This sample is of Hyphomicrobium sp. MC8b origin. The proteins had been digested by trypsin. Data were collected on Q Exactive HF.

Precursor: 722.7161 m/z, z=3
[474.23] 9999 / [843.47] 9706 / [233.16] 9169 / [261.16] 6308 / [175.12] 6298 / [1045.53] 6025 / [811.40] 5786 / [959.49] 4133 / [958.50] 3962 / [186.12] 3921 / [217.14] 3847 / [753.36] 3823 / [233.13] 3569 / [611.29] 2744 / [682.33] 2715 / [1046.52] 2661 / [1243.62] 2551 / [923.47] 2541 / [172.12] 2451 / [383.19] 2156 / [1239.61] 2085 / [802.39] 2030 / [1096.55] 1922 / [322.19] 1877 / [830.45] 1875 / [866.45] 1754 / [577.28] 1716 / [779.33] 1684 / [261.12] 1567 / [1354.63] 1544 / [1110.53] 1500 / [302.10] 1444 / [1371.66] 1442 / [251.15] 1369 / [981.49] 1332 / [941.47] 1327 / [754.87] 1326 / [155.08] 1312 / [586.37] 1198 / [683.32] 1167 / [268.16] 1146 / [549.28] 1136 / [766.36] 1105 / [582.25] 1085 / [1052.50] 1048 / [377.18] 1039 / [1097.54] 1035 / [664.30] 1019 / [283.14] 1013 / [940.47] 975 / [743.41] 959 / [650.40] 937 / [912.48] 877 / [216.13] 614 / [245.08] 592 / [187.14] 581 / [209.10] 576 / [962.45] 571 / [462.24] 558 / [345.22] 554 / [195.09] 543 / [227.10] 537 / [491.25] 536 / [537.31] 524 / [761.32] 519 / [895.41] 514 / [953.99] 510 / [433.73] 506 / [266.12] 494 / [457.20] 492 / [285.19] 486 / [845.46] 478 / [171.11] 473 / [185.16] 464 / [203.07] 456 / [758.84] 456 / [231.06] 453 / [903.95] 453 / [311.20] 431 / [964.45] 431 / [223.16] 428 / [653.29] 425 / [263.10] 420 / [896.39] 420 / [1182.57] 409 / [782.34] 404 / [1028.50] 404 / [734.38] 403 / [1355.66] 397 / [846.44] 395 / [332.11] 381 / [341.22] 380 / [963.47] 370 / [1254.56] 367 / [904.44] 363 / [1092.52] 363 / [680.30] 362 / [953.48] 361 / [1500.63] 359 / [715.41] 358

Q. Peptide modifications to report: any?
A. Yes, the peptide carries deamidation on N13.

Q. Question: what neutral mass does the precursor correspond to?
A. It is 2165.126 Da, since (m/z − 1.00728) × 3 gives that value.

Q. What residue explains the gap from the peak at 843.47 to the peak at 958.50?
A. Subtraction gives 115.03, which matches the residue mass of asparagine (N) with deamidation (115.03).

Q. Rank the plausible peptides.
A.
* FLVGKPGLDGHSN[+0.9840]GAEQIAVR, 0.99

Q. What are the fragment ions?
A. 843.47 (y8), 233.16 (a2), 261.16 (b2), 175.12 (y1), 1045.53 (y10), 811.40 (y16²⁺), 959.49 (y9 M+1), 958.50 (y9), 186.12 (int. GK), 383.19 (int. PGLD), 1239.61 (y12), 802.39 (y16-H2O²⁺), 866.45 (y17-H2O²⁺), 577.28 (int. PGLDGH), 1354.63 (y13), 941.47 (y9-NH3), 155.08 (int. PG), 586.37 (y5), 268.16 (int. PGL), 345.22 (y3), 195.09 (int. GH), 953.99 (y19²⁺ M+1), 285.19 (int. VGK), 171.11 (int. GL), 203.07 (int. SN[+0.9840]), 903.95 (y18²⁺), 1182.57 (y11), 1028.50 (y10-NH3), 953.48 (y19²⁺), 715.41 (y6)

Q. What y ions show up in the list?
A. y1, y3, y5, y6, y8, y9, y10, y11, y12, y13, y16, y18 and y19.

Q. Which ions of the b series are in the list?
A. b2.